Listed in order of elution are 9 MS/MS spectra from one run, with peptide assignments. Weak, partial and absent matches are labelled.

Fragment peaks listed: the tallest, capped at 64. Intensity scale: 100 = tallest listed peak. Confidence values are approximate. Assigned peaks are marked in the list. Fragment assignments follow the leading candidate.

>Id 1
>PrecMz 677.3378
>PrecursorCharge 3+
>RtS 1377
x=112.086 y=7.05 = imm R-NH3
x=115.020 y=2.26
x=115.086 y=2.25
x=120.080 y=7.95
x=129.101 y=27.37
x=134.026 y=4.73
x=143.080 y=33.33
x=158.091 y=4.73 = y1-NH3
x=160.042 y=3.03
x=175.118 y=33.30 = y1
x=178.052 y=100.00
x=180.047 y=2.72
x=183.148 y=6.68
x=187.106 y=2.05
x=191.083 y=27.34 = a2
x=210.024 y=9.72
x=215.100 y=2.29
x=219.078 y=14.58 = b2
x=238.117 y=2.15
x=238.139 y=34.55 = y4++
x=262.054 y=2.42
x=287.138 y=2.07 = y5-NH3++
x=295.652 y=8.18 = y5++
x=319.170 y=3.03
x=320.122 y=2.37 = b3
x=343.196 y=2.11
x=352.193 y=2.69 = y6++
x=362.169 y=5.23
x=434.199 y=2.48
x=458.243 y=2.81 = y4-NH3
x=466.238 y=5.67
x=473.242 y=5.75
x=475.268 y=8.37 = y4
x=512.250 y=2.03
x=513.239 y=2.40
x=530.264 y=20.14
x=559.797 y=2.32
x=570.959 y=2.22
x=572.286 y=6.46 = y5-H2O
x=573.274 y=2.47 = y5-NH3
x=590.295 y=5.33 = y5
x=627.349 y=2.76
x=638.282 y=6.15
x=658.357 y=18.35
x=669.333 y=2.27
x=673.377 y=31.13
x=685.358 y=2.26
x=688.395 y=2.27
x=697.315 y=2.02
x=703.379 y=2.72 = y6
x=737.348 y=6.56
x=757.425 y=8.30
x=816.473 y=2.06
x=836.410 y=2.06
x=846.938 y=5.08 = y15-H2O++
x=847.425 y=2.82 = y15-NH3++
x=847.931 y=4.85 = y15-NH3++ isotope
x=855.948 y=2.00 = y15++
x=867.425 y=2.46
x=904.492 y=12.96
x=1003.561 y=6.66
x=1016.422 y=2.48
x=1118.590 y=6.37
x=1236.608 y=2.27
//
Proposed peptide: SMTPGERQEPTIIN[Deamidated]GSRR (probable)

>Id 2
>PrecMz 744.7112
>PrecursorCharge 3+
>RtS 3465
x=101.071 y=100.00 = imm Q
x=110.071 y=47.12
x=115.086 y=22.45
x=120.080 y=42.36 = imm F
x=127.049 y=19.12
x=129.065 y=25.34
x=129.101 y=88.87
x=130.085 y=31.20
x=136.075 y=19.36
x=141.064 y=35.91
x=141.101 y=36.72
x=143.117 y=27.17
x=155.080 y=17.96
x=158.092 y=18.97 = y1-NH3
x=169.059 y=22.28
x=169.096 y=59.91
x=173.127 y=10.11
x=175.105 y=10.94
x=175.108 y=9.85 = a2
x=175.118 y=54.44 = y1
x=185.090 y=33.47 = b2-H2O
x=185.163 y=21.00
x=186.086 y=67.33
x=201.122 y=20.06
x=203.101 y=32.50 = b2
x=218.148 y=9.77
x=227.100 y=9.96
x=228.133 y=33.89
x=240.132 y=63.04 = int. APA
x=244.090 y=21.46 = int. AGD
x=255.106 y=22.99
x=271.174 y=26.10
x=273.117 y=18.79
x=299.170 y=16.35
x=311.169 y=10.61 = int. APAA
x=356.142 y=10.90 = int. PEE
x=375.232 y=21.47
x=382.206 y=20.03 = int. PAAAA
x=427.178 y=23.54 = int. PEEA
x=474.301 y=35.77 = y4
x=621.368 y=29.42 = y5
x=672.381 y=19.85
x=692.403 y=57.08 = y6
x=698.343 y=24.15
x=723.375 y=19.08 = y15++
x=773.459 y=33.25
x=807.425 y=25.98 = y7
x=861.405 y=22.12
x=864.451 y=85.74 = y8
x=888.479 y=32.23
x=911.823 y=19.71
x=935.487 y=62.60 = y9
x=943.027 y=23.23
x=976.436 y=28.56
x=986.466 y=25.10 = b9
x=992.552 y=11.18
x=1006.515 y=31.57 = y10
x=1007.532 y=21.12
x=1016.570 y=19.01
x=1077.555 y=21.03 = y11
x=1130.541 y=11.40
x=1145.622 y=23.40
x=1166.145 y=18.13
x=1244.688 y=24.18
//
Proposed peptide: TTQTKPEEAPAAAAGDAFLSVR via the M+1 peak (confident)

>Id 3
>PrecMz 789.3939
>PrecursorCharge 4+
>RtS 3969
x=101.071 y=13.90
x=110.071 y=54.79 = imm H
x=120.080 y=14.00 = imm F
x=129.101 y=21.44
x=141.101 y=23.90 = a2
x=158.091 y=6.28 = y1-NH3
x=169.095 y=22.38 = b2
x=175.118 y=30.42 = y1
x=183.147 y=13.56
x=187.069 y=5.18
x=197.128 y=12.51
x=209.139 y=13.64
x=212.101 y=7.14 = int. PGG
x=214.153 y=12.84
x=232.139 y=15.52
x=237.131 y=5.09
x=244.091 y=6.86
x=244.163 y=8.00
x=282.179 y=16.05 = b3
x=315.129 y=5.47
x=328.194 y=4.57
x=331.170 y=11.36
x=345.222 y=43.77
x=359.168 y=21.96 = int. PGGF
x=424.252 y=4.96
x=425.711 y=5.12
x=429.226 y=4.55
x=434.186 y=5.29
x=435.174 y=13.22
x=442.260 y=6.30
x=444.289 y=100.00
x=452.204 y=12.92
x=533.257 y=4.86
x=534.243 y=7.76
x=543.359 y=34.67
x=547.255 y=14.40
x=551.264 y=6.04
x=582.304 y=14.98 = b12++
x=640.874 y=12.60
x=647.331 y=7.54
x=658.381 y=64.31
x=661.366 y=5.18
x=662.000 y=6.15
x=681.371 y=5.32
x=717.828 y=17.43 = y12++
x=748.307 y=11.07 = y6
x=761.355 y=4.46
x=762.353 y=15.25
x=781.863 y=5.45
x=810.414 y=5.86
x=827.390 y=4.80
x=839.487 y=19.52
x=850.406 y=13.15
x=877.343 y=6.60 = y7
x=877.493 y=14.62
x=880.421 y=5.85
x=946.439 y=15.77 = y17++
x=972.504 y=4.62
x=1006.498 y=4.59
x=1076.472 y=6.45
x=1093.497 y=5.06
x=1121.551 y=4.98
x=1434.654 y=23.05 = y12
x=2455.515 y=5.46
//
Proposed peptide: APLAGTVTSVEHVPGGFVPAFNKESENNER via the M+1 peak (possible)

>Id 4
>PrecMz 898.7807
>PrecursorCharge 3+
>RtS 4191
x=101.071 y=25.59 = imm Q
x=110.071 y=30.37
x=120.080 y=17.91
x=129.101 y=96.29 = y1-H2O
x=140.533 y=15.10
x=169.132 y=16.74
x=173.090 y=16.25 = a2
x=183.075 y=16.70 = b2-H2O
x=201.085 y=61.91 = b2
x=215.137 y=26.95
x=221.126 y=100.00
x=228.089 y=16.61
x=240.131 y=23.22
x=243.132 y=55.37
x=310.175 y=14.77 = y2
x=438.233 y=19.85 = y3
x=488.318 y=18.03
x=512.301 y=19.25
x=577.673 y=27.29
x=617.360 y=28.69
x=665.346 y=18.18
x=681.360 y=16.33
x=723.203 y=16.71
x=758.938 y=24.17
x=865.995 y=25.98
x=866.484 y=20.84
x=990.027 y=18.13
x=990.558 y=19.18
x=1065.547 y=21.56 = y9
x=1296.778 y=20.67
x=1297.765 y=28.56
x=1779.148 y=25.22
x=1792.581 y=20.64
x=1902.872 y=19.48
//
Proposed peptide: EAIEGGIEKAEAAQTEAQSVLEQYK via the M+2 peak (possible)

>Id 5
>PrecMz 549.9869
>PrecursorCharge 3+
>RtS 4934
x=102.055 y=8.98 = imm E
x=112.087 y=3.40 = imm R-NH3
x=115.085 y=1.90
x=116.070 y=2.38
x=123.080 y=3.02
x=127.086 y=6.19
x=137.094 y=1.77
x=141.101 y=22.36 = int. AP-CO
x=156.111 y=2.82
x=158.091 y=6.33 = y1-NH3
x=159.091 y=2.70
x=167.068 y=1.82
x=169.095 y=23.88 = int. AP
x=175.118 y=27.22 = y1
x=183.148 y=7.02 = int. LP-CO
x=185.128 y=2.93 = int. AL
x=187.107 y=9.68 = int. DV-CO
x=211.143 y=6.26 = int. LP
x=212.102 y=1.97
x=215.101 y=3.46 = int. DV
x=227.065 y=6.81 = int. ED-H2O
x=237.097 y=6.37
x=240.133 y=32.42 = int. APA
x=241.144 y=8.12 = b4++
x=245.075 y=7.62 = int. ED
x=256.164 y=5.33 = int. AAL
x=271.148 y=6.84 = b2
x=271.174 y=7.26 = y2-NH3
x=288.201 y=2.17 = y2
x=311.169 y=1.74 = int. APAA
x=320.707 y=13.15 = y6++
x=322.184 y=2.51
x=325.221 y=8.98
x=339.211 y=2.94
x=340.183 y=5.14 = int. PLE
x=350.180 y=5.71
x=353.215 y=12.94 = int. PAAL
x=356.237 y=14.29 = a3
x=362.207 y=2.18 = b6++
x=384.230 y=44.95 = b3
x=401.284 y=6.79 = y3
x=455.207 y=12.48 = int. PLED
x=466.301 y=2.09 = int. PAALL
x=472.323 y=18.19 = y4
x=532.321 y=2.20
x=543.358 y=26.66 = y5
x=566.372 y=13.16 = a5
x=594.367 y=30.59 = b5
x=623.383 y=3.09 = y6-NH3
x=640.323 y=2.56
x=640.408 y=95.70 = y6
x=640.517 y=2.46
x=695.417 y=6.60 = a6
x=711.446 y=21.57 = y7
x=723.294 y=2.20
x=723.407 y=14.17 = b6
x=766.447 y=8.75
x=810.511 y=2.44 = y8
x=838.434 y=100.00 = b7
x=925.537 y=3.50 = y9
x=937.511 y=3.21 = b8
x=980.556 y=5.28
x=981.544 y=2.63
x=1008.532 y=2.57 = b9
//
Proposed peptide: [Carbamidomethyl]-RGLPLEDVAPAALLR (likely)

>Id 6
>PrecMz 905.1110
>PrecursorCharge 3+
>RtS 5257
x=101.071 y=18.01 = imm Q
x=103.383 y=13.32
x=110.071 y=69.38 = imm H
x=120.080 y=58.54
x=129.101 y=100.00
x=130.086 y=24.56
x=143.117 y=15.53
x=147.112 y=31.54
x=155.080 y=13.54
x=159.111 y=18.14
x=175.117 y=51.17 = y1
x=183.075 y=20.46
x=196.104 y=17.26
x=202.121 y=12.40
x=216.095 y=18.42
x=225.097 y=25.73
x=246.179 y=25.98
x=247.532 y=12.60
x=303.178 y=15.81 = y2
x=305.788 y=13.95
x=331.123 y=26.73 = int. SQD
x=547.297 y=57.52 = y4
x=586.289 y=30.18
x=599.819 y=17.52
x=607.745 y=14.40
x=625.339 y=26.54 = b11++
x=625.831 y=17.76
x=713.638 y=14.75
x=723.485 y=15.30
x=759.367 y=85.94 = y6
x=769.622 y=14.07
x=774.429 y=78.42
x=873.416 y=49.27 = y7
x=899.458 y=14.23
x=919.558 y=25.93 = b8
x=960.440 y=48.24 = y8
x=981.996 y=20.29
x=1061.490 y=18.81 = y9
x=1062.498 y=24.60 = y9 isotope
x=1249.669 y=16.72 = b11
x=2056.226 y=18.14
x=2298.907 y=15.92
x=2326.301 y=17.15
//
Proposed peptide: LITHLLDLSQDMAEATSNPDMIQR via the M+1 peak (probable)

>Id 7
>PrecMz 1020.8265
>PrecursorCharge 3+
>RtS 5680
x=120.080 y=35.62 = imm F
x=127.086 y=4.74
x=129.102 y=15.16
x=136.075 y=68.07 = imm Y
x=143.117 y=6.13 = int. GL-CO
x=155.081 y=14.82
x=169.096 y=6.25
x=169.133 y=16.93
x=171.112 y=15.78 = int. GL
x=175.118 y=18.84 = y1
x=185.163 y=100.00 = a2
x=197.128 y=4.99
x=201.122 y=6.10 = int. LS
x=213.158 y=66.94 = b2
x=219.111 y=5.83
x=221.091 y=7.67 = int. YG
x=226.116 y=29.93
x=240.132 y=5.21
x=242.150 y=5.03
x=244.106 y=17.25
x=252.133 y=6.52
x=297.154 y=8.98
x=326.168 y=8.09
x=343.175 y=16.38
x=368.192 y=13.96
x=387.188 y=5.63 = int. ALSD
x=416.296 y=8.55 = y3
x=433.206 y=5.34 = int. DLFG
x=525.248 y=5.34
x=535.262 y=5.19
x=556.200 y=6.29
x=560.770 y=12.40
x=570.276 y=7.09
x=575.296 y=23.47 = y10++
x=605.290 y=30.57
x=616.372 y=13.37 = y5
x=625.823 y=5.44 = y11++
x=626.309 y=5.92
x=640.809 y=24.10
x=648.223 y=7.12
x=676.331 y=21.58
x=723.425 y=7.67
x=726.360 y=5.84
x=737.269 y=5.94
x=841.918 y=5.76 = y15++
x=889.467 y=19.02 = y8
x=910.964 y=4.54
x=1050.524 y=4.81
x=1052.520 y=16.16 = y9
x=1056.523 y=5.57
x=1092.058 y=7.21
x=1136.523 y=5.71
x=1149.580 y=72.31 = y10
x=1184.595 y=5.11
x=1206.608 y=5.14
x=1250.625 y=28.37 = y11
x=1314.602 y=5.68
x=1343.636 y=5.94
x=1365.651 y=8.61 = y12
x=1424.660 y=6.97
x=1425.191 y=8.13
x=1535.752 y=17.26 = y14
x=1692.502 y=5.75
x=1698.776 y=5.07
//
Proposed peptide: IVYGSGDDAALSDLFGLDTPYGSEAEKLR via the M+1 peak (probable)

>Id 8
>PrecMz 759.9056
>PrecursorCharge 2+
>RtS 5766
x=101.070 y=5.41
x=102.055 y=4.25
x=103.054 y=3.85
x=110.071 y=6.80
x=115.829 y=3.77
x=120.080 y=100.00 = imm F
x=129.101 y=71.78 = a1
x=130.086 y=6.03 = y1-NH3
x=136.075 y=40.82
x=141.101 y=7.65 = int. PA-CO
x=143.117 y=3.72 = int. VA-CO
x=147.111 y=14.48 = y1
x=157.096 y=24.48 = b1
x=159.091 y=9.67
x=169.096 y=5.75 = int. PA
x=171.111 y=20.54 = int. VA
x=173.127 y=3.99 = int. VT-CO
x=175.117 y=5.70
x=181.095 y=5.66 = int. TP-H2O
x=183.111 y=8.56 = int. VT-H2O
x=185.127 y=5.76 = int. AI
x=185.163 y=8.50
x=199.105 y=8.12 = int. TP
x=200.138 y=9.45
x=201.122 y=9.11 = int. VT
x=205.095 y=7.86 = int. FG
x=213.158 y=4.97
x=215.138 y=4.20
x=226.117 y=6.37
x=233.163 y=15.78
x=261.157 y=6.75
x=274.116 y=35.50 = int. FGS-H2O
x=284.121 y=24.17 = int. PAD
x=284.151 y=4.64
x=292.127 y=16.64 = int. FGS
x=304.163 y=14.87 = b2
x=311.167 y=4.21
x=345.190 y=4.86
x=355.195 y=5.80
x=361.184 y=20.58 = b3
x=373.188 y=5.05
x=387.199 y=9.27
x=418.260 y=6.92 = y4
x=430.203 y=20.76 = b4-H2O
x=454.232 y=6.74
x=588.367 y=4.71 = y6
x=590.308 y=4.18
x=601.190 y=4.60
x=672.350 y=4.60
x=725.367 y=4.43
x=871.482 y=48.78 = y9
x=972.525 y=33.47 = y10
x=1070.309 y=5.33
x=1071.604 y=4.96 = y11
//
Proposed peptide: [Carbamyl]-LFGSVTPADVASAIK (probable)

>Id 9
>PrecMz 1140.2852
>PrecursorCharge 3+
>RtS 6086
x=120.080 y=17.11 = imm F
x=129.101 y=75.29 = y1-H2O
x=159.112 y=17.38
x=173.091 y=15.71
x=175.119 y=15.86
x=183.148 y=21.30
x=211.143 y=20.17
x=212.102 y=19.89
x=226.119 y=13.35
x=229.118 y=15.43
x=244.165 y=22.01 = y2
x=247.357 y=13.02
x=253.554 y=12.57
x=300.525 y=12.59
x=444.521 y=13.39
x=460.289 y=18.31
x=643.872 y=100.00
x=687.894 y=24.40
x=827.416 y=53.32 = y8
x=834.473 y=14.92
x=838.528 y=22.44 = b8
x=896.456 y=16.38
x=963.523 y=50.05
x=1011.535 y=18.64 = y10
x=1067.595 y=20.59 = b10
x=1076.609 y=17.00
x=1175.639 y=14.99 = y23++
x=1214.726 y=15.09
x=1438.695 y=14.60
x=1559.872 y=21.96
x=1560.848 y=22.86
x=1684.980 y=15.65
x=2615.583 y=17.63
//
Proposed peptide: KILAELAVNDPNAFAALVEVAQKALPSDVNAPK via the M+2 peak (unlikely); else KILAELAVNDPN[Deamidated]AFAALVEVAQKALPSDVNAPK via the M+1 peak (unlikely); else KILAELAVNDPNAFAALVEVAQ[Deamidated]KALPSDVNAPK via the M+1 peak (unlikely)
The 1 Da shift has two readings: isotope or deamidation.

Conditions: Organism: Streptomyces coelicolor A3(2). Sample details: strain: A3(2); material: 70S ribosome fraction; genotype: wblC deletion mutant; treatment: tetracycline; dose: 0.25 µg/ml; time: 2 h. Protein digestion was performed with trypsin. MS/MS on Q Exactive, fragmentation by HCD.